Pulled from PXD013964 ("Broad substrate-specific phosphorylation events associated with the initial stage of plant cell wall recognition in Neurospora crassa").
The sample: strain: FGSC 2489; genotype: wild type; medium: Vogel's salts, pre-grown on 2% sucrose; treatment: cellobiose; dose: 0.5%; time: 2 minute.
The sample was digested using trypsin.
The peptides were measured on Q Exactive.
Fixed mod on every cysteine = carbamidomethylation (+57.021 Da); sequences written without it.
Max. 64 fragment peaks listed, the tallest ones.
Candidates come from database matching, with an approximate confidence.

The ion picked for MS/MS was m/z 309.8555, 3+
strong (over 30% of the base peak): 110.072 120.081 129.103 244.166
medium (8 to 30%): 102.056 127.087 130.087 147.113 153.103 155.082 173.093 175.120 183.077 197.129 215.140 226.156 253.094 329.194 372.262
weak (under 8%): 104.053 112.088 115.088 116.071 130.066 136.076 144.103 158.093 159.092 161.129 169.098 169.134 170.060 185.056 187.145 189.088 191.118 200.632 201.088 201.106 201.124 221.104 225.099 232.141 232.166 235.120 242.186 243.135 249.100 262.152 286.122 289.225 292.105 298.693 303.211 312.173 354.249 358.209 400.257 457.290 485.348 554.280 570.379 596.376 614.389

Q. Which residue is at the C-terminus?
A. Lysine, symbol K.

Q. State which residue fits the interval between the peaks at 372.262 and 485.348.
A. They sit 113.086 apart, and that matches leucine or isoleucine (L/I) (residue mass 113.084).

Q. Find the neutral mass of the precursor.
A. 926.545 Da; that is (m/z − 1.00728) times 3.

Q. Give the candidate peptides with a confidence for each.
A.
1) LEAEIKPK - confident, 99%

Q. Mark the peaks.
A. y1-H2O+ = 129.103, y2+ = 244.166, imm E = 102.056, y2-H2O+ = 226.156, y1+ = 147.113, a2+ = 215.140, y3+ = 372.262, y1-NH3+ = 130.087, y4+ = 485.348, y5-H2O++ = 298.693, b2+ = 243.135, y5+ = 614.389, y3-H2O+ = 354.249, y5-H2O+ = 596.376

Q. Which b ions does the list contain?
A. b2.

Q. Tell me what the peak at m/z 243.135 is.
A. The annotation at m/z 243.135 is b2+, which stands for the first 2 residues (LE), charge 1+.

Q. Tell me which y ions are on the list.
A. y1, y2, y3, y4 and y5.

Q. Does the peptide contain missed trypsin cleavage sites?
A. Missed sites: 0.